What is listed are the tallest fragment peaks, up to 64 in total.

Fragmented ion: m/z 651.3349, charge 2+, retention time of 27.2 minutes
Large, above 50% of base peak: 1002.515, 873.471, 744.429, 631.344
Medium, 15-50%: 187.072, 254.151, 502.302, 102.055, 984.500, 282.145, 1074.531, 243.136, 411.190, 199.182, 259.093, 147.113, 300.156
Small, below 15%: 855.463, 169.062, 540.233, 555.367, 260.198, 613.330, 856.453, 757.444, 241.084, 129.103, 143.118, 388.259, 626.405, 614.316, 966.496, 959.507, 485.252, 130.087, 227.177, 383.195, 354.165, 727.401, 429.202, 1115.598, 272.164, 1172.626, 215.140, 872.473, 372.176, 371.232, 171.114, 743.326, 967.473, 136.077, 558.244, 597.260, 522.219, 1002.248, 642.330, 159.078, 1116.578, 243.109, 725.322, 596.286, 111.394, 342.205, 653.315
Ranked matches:
#1 EGIEELENQLK (prob. 99%)
Chemical formula: C55H92N14O22; Calculated mass: 1300.6511 Da; Share of listed intensity explained: 79%; Protein match: Aspartate-semialdehyde dehydrogenase (asd, A0A8S0WH87); Residues: 161-171; Taxon: Acididesulfobacillus acetoxydans; Order not fixed by the main ion series: none
Peak identities: 102.055 = a1, 129.103 = y1-H2O, 130.087 = y1-NH3, 143.118 = int(GI-CO), 147.113 = y1, 159.078 = a2, 169.062 = b2-H2O, 171.114 = int(GI), 187.072 = b2, 215.140 = int(IE-CO), 241.084 = int(EE-H2O), 243.109 = int(NQ), 243.136 = int(IE), 259.093 = int(EE), 260.198 = y2, 272.164 = a3, 282.145 = b3-H2O, 300.156 = b3, 371.232 = y3-NH3, 372.176 = int(IEE), 388.259 = y3, 411.190 = b4-H2O, 429.202 = b4, 502.302 = y4, 540.233 = b5-H2O, 558.244 = b5, 613.330 = y5-H2O, 614.316 = y5-NH3, 631.344 = y5, 642.330 = parent-H2O++, 653.315 = b6-H2O, 727.401 = y6-NH3, 744.429 = y6, 855.463 = y7-H2O, 856.453 = y7-NH3, 873.471 = y7, 984.500 = y8-H2O, 1002.515 = y8, 1115.598 = y9, 1172.626 = y10
Another precursor seems to contribute: LLDSDMAPLVAR (2+, m/z 650.85): 227.177 = b2, 342.205 = b3, 555.367 = y5, 626.405 = y6, 757.444 = y7, 872.473 = y8, 959.507 = y9, 1074.531 = y10

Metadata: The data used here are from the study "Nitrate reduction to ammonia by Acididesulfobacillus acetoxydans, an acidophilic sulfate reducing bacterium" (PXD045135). The specimen is from Acididesulfobacillus acetoxydans. Recorded for this sample: strain: DSM 29876; material: cells; medium: anoxic basal medium with glycerol and yeast extract; time: mid-exponential phase; treatment: nitrate as electron acceptor (20 mM nitrate). Proteolysis was carried out with trypsin. MS2 spectra: HCD, acquired on Orbitrap Exploris 480.